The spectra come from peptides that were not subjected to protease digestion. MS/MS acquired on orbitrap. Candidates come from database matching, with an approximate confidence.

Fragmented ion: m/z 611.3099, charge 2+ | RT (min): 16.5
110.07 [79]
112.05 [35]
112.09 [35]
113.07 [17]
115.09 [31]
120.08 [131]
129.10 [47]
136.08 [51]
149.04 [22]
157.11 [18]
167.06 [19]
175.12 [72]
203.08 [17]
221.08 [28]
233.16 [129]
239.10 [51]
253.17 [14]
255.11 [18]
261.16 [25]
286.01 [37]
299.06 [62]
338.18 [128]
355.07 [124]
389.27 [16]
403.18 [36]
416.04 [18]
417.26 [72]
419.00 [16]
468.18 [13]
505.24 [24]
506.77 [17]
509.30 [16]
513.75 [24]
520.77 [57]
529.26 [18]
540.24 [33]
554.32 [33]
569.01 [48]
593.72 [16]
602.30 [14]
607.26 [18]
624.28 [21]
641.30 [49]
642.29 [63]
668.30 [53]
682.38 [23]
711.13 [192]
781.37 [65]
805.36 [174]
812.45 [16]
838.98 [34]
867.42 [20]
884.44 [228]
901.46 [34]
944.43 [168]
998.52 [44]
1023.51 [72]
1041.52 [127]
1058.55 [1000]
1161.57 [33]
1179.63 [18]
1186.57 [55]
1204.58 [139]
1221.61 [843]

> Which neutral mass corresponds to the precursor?
Neutral mass = 2 × (m/z − 1.00728) = 1220.605 Da.

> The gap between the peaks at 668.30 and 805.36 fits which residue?
The gap amounts to 137.06; the matching residue is histidine (H) at residue mass 137.06.

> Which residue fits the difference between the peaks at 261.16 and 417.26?
Delta = 156.10; match: arginine (R) (residue mass 156.10).

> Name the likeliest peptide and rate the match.
FIRHQSDRY (confidence 0.99)

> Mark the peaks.
110.07 (imm(H)) | 112.09 (imm(R-NH3)) | 120.08 (imm(F)) | 136.08 (imm(Y)) | 233.16 (a2) | 261.16 (b2) | 338.18 (y2) | 389.27 (a3) | 403.18 (y6++) | 417.26 (b3) | 468.18 (HQSD internal) | 520.77 (b8++) | 529.26 (y8-NH3++) | 540.24 (y4) | 554.32 (b4) | 602.30 (prec-H2O++) | 668.30 (y5) | 682.38 (b5) | 805.36 (y6) | 867.42 (b7-NH3) | 884.44 (b7) | 944.43 (y7-NH3) | 1023.51 (b8-NH3) | 1221.61 (prec)

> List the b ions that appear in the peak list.
b2, b3, b4, b5, b7 and b8.

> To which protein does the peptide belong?
Large ribosomal subunit protein eL32 (RPL32, P62910), residues 20 to 28.

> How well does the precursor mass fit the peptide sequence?
Theoretical m/z = 611.3098, thus error = +0.2 ppm.

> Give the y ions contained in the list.
y2, y4, y5 and y6.